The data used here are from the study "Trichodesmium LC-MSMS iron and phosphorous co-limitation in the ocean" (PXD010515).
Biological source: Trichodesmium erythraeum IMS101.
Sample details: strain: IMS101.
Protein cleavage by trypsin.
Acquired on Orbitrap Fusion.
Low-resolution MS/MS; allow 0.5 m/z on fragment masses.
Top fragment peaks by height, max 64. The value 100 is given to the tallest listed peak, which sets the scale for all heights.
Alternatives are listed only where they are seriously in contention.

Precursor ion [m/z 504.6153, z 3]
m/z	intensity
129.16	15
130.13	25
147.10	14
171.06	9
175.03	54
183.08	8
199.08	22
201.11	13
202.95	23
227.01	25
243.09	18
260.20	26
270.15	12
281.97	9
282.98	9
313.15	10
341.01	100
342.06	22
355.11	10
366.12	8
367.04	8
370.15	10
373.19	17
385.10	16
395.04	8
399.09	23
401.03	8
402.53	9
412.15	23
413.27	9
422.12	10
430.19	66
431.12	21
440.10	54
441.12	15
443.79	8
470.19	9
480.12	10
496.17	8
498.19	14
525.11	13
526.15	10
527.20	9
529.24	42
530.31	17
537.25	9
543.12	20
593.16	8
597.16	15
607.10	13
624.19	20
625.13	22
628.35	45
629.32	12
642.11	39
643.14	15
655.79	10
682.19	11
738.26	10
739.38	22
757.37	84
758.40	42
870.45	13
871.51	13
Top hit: DSPENVLEVVGILK
Confidence: 99%
Elemental formula: C67H114N16O23
Monoisotopic mass: 1510.8243 Da
Precursor mass error: -0.1 ppm
Cleavages seen: 10 of 13
Taxon: Trichodesmium erythraeum
Observed mass: 1510.824 Da
Annotation: 147.10 [y1], 175.03 [a2], 202.95 [b2], 243.09 [y2-NH3], 260.20 [y2], 281.97 [b3-H2O], 373.19 [y3], 401.03 [a4], 412.15 [y4-H2O], 430.19 [y4], 431.12 [y4 M+1], 525.11 [b5-H2O], 529.24 [y5], 530.31 [y5 M+1], 543.12 [b5], 624.19 [b6-H2O], 625.13 [b6-NH3], 628.35 [y6], 629.32 [y6 M+1], 642.11 [b6], 643.14 [b6 M+1], 655.79 [y12²⁺], 757.37 [y7], 758.40 [y7 M+1], 870.45 [y8]